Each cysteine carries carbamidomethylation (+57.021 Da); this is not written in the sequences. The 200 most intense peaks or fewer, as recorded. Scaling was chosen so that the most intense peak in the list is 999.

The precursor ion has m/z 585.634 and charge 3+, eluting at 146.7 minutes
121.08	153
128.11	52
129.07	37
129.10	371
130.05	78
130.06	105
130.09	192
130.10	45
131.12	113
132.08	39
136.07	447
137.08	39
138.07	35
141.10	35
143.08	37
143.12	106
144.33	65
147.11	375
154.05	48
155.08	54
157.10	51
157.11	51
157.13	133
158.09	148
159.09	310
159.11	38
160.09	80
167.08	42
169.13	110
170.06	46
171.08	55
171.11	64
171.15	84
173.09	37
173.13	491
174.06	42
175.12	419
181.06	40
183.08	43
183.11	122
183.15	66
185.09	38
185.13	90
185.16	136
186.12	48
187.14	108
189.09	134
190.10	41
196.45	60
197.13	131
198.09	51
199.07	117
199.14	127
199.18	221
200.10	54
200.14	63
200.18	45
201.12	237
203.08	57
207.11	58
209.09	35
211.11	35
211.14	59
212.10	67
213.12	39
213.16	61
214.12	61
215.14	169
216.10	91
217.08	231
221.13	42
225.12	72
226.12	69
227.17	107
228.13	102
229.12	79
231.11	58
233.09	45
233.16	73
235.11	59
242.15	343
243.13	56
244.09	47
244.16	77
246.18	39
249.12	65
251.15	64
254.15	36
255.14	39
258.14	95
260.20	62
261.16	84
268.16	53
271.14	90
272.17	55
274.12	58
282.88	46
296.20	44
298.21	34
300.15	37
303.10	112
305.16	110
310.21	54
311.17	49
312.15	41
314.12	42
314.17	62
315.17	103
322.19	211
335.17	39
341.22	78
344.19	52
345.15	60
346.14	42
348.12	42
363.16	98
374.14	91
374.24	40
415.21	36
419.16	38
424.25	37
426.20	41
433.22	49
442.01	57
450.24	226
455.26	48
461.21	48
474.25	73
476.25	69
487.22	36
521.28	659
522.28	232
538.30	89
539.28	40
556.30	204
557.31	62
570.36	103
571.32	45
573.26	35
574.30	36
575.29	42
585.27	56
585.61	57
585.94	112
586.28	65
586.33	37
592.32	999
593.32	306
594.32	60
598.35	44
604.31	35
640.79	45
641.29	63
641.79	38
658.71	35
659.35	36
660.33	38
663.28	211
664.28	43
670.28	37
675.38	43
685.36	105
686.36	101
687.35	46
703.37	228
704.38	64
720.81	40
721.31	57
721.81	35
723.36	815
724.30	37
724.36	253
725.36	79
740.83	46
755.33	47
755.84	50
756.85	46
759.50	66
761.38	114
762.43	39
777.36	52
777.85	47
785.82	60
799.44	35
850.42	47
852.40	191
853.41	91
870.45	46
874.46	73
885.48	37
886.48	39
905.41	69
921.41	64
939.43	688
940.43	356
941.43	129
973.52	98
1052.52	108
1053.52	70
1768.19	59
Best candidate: LQVNTFISEMAAQFR
Certainty: almost certain
Other possibilities: none
Explained intensity: 42%
Fragment matches: 175.12 -> y1, 322.19 -> y2, 450.24 -> y3, 521.28 -> y4, 592.32 -> y5, 723.36 -> y6, 852.40 -> y7, 939.43 -> y8, 1052.52 -> y9, 242.15 -> b2, 341.22 -> b3, 455.26 -> b4, 556.30 -> b5, 703.37 -> b6, 157.11 -> y1-H2O, 158.09 -> y1-NH3, 305.16 -> y2-NH3, 433.22 -> y3-NH3, 575.29 -> y5-NH3, 921.41 -> y8-H2O, 461.21 -> y8-H2O++, 225.12 -> b2-NH3, 538.30 -> b5-H2O, 539.28 -> b5-NH3, 685.36 -> b6-H2O, 799.44 -> b7-NH3, 885.48 -> b8-H2O, 675.38 -> a6, 271.14 -> int. AAQ, 274.12 -> int. MAA, 315.17 -> int. VNT, 345.15 -> int. NTF-H2O, 348.12 -> int. SEM, 363.16 -> int. NTF, 419.16 -> int. SEMA, 476.25 -> int. NTFI, 522.28 -> y4 isotope, 557.31 -> b5 isotope, 593.32 -> y5 isotope, 594.32 -> y5 2nd isotope, 704.38 -> b6 isotope, 724.36 -> y6 isotope, 725.36 -> y6 2nd isotope, 853.41 -> y7 isotope, 886.48 -> b8-H2O isotope, 940.43 -> y8 isotope, 941.43 -> y8 2nd isotope, 1053.52 -> y9 isotope

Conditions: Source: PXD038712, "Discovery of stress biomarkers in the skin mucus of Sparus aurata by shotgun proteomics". Source species: Sparus aurata. Sample conditions: material: skin mucus; treatment: hypoxia. Peptides were generated by digestion with trypsin. Acquired on Q Exactive.